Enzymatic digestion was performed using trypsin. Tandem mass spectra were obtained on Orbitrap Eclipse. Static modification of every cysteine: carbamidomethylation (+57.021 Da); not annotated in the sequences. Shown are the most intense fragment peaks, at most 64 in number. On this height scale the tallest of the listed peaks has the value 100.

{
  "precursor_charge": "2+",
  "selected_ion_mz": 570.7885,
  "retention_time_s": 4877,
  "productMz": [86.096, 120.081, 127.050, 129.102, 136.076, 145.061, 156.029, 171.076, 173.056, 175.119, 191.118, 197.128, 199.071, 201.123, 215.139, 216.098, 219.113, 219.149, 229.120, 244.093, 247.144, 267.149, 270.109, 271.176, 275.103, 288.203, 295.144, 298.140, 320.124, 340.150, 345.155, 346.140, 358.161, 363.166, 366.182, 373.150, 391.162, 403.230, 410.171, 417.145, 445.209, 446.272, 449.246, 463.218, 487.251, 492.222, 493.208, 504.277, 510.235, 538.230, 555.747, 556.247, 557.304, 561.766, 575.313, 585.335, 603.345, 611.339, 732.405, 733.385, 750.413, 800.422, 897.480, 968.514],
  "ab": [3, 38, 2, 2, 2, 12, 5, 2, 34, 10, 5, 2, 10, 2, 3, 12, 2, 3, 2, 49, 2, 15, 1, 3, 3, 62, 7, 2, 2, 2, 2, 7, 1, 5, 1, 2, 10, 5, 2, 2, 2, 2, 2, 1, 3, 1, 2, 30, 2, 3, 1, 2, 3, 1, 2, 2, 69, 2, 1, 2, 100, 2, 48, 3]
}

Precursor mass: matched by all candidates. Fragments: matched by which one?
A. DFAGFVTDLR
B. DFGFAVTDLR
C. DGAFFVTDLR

C, i.e. DGAFFVTDLR.

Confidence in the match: confident
Annotated peaks:
m/z 750.413: y6
m/z 603.345: y5
m/z 288.203: y2
m/z 244.093: b3
m/z 897.480: y7
m/z 120.081: imm F
m/z 173.056: b2
m/z 504.277: y4
m/z 267.149: int. FF-CO
m/z 216.098: a3
m/z 145.061: a2
m/z 391.162: b4
m/z 175.119: y1
m/z 295.144: int. FF
m/z 363.166: a4
m/z 403.230: y3
m/z 191.118: int. AF-CO
m/z 86.096: imm L/I
m/z 219.149: int. FV-CO
m/z 538.230: b5
m/z 487.251: y4-NH3
m/z 968.514: y8
m/z 271.176: y2-NH3
m/z 201.123: int. VT
m/z 510.235: a5
m/z 373.150: b4-H2O
m/z 247.144: int. FV
m/z 585.335: y5-H2O
m/z 219.113: int. AF
m/z 449.246: y7^2+
m/z 733.385: y6-NH3
m/z 229.120: int. DL
m/z 463.218: int. FVTD
m/z 732.405: y6-H2O
m/z 366.182: int. AFF